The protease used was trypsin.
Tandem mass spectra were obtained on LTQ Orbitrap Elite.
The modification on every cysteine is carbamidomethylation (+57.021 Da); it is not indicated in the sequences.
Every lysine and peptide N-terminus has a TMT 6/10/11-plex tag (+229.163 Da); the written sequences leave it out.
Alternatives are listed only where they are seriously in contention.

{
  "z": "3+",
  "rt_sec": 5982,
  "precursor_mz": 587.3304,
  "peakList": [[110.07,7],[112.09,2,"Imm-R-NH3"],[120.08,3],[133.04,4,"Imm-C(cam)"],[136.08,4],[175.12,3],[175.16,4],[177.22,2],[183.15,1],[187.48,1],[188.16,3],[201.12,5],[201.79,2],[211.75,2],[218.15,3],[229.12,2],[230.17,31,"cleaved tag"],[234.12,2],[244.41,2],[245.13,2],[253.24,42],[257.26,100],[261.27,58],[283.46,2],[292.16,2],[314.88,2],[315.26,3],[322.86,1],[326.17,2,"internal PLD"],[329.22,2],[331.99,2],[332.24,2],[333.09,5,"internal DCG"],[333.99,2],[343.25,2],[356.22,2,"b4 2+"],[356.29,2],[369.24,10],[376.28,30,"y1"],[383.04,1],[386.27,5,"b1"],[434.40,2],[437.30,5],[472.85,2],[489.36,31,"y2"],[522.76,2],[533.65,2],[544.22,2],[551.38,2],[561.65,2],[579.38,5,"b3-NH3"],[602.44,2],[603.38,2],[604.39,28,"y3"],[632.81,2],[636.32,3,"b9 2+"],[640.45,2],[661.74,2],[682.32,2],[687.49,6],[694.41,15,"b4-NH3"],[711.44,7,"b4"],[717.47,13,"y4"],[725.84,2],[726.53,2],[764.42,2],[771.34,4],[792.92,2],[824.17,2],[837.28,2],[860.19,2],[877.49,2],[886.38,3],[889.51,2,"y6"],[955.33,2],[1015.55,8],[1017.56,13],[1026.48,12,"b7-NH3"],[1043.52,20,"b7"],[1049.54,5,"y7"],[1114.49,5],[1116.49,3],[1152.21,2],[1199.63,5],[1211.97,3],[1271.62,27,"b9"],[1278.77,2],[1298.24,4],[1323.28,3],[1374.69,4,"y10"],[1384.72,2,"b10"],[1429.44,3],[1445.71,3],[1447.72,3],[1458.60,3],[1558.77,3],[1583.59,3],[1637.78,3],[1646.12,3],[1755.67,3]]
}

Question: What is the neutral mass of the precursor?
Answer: Neutral mass = 3 × (m/z − 1.00728) = 1758.969 Da.

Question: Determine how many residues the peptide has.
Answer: 11 residues.

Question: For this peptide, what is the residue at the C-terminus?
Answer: The residue is lysine (K).

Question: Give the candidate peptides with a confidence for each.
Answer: RPLDCGDIDIK - high

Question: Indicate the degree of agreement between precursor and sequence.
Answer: Error -0.6 ppm vs. calculated m/z 587.3307.